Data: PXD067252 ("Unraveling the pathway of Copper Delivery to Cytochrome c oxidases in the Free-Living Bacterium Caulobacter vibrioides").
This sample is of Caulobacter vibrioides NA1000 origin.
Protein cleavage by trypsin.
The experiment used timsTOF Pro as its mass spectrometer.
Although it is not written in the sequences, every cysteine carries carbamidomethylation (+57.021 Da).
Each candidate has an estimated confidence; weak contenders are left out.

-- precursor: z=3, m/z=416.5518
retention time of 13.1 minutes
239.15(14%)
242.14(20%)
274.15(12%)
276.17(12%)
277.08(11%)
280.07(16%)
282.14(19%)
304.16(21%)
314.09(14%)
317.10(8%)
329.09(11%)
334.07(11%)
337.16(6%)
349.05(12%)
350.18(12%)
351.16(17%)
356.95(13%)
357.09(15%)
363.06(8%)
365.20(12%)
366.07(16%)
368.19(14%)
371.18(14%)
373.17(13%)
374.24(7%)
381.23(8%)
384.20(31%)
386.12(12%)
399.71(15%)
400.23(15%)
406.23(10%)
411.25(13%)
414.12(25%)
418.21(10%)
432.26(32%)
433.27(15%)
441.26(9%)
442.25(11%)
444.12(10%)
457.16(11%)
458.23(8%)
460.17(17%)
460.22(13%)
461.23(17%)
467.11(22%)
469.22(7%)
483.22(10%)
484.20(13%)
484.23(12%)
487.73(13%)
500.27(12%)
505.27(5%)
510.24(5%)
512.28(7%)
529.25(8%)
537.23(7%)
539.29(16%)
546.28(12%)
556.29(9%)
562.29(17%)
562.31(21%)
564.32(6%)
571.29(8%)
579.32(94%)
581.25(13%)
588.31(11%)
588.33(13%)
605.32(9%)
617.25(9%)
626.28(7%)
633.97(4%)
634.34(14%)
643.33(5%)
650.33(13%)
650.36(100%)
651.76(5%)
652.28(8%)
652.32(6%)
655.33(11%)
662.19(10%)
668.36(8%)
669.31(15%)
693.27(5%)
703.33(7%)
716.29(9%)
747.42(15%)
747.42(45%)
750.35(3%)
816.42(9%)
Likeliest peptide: QKEDPAFKER, probability 99%
Formula: C54H86N16O18
Precursor error: +2.4 ppm
Matched intensity: 31%
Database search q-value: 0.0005
Source protein: Arginine--tRNA ligase (argS, B8H4W0)
Neutral mass: 1246.634 Da
Residues whose order the peaks leave open: Q1-D4, E9-R10
Ion assignments:
- 239.15: b2-H2O
- 304.16: y2
- 365.20: y6-H2O 2+
- 368.19: b3-H2O
- 432.26: y3
- 483.22: b4-H2O
- 484.20: b4-NH3
- 487.73: y8-NH3 2+
- 562.29: y4-NH3
- 579.32: y4
- 581.25: b5-NH3
- 650.36: y5
- 652.28: b6-NH3
- 669.31: b6
- 747.42: y6